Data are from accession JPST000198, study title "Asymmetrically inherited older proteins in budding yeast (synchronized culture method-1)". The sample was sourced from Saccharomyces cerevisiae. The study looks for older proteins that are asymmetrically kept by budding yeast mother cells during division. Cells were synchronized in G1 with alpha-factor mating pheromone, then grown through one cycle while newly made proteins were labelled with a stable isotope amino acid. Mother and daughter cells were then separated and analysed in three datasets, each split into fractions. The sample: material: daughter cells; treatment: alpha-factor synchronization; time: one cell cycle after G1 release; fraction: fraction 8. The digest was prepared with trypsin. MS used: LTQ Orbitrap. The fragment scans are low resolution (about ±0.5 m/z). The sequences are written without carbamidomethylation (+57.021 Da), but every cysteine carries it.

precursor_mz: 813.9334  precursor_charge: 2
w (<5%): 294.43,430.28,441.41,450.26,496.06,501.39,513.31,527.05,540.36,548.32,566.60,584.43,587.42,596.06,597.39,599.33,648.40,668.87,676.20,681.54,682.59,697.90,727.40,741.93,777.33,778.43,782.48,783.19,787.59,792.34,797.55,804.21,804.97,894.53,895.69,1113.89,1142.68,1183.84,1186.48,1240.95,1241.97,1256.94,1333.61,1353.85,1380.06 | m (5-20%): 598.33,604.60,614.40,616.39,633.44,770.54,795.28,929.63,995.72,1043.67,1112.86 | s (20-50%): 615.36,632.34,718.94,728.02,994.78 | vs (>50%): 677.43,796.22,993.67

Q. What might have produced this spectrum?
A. ATTPNVNDPIYFLR[+6.0201] (confidence 99%)

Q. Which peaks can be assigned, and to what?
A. 294.43: y(2), 441.41: y(3), 604.60: y(4), 929.63: y(7), 1043.67: y(8), 1142.68: y(9), 1353.85: y(11), 677.43: y(11)++, 728.02: y(12)++, 584.43: b(6), 1333.61: b(12), 587.42: y(4)-NH3, 797.55: y(6)-NH3, 718.94: y(12)-H2O++, 681.54: b(7)-NH3

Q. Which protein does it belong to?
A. Sec sixty-one protein homolog (SSH1, P38353), residues 56 to 69.

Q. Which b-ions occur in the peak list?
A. b6 and b12.